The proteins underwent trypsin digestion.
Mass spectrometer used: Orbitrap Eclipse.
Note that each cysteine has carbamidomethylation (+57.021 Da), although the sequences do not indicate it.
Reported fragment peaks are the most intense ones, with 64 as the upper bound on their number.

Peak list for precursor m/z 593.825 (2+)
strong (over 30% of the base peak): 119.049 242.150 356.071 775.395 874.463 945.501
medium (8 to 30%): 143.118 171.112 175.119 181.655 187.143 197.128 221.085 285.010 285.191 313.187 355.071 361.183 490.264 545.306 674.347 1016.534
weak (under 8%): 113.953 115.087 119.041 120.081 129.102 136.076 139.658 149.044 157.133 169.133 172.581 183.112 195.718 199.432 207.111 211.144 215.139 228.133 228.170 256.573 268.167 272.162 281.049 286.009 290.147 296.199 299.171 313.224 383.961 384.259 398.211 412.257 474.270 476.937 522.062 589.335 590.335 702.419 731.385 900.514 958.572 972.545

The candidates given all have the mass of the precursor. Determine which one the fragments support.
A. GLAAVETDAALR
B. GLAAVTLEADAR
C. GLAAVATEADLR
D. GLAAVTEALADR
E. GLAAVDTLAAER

Candidate D.

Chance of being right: 99%
Marked peaks: y7 = 775.395; y8 = 874.463; b3 = 242.150; y9 = 945.501; a2 = 143.118; b2 = 171.112; y10 = 1016.534; y6 = 674.347; y1 = 175.119; y5 = 545.306; b4 = 313.187; a4 = 285.191; y3 = 361.183; b5 = 412.257; y4 = 474.270; a5 = 384.259; y2 = 290.147; int(AVT) = 272.162